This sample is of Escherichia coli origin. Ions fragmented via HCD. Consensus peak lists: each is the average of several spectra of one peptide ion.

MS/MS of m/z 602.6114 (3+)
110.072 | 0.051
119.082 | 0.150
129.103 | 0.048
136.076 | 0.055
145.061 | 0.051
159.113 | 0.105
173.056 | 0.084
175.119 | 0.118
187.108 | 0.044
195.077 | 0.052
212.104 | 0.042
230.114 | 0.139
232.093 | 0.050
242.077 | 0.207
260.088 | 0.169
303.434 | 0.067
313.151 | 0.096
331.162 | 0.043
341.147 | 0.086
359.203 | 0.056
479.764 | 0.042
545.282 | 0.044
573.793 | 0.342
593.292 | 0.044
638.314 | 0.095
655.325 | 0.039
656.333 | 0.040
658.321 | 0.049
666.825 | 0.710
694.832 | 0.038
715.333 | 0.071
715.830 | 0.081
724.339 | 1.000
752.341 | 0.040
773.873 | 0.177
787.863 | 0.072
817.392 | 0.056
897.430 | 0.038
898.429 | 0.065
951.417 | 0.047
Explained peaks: 175.119 y1, 479.764 y9^2, 545.282 y10^2, 573.793 y11^2, 638.314 y12^2, 666.825 y13^2, 724.339 y14^2, 773.873 y15^2, 817.392 y16^2, 173.056 b2, 260.088 b3, 715.333 y14-18^2, 715.830 y14-17^2, 242.077 b3-18, 341.147 b4-18, 145.061 a2, 232.093 a3, 159.113 int SV-28, 187.108 int SV
Putative IDs:
1. N(deam)GSVDGEGMTNNGRGALR | 0.99
Modifications: deamidation on N1
Molecular formula: C69H116N26O29S
Explained intensity: 74%
Bond coverage: 9 of 17
Order not shown by the fragments: N1-G2, T10-L17